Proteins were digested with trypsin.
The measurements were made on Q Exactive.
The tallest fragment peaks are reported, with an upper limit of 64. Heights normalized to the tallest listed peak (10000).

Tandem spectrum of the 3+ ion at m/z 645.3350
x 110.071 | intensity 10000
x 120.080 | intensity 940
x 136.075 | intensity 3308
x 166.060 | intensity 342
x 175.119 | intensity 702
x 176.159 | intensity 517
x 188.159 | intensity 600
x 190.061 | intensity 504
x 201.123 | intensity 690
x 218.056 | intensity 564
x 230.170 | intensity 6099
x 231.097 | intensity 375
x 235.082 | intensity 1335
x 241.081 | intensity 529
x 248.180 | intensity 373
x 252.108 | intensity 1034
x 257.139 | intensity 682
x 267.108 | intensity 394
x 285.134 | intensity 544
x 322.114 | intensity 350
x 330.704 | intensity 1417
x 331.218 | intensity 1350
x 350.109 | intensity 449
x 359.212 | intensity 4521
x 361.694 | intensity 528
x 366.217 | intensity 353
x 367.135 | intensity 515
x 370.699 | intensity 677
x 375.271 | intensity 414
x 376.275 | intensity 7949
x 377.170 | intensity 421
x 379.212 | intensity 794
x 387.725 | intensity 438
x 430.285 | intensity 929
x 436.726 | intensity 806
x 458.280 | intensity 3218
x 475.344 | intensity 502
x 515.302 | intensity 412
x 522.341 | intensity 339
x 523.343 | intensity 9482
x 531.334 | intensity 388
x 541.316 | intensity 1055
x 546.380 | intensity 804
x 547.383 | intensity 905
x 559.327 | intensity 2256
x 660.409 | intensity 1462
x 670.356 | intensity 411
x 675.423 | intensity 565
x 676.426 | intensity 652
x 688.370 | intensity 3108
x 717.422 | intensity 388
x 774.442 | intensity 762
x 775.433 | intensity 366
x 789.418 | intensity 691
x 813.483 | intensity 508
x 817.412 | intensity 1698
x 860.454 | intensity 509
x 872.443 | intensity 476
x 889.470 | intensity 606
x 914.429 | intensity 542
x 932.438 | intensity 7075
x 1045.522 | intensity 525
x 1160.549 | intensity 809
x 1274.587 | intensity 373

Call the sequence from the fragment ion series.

A precursor at m/z 645.3350 with charge 3+ means a neutral mass of 1932.983 Da.

The y series goes from the C-terminus, and its starting value is water plus a proton (19.018):
y1 376.275: +357.257 = K(+229.16)
y2 523.343: +147.068 = F
y4 774.442: +251.099 = a mass that would fit H + N
y5 889.470: +115.028 = a mass that would fit D
From the last y ion to the whole peptide (MH+): 1044.52 = a gap, left open

Reading from the N-terminal end, the b series starts at a proton (1.007):
b1 359.212: +358.205 = E with the terminal +229.16
b2 458.280: +99.068 = V
b3 559.327: +101.047 = T
b4 688.370: +129.043 = E
b5 817.412: +129.042 = E
b6 932.438: +115.026 = D
b7 1045.522: +113.084 = L/I
b8 1160.549: +115.027 = a mass that would fit D
b9 1274.587: +114.038 = N
MH+ less water exceeds the last b ion by 641.39, corresponding to a gap, left open

From b 1274.587, y 523.343 and the neutral mass: 137.07 = H

The steps fix (tmt)-EVTEEDL[gap 115.027]NHFK(tmt), where a mass stands for residues that they leave open. L is written for L/I.

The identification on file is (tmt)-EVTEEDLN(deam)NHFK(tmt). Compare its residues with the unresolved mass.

N(deam) weighs 115.027, for the gap of 115.027.
Peptide mass: 1932.983 Da (calculated).

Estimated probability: 98%
Fragment annotation: H immonium 110.071, F immonium 120.080, int(VT) 201.123, whole tag 230.170, int(TE) 231.097, int(NH) 252.108, int(HF-CO) 257.139, int(HF) 285.134, y3++ 330.704, a1 331.218, b1 359.212, int(N(deam)NH) 367.135, y1 376.275, y4-NH3++ 379.212, y4++ 387.725, a2 430.285, y5-NH3++ 436.726, b2 458.280, y2 523.343, a3 531.334, b3-H2O 541.316, b3 559.327, b4-H2O 670.356, b4 688.370, y4 774.442, a5 789.418, b5 817.412, y5-NH3 872.443, y5 889.470, b6-H2O 914.429, b6 932.438, b7 1045.522, b8 1160.549, b9 1274.587